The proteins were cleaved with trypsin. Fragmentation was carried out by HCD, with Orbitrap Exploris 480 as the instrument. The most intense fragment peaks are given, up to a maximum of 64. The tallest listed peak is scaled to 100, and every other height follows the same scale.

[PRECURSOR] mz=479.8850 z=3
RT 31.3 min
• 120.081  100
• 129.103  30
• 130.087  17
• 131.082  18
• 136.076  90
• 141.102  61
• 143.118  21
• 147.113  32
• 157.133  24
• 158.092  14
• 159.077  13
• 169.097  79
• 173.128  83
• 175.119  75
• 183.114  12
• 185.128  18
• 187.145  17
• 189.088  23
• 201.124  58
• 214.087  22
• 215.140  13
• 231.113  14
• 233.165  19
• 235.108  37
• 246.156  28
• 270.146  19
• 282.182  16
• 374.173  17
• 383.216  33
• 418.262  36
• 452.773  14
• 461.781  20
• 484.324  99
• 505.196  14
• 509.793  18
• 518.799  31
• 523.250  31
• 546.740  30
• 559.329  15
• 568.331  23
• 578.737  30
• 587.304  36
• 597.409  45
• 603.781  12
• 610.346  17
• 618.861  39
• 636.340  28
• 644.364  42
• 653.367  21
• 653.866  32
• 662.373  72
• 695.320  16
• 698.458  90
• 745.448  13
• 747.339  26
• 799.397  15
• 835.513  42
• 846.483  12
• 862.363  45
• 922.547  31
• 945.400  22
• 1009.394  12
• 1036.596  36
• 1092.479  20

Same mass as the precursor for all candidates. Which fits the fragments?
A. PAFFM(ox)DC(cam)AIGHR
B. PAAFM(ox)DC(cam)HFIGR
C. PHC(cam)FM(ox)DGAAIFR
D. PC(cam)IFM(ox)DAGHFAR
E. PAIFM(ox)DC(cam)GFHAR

Answer: E, PAIFM(ox)DC(cam)GFHAR.

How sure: confident
Labelled peaks:
  120.081 imm. F
  141.102 a2
  158.092 y1-NH3
  169.097 b2
  175.119 y1
  246.156 y2
  282.182 b3
  374.173 y6 2+
  383.216 y3
  505.196 y8 2+
  546.740 y9-CH4SO 2+
  578.737 y9 2+
  587.304 y5
  747.339 y6
  862.363 y7
  945.400 y8-CH4SO
  1009.394 y8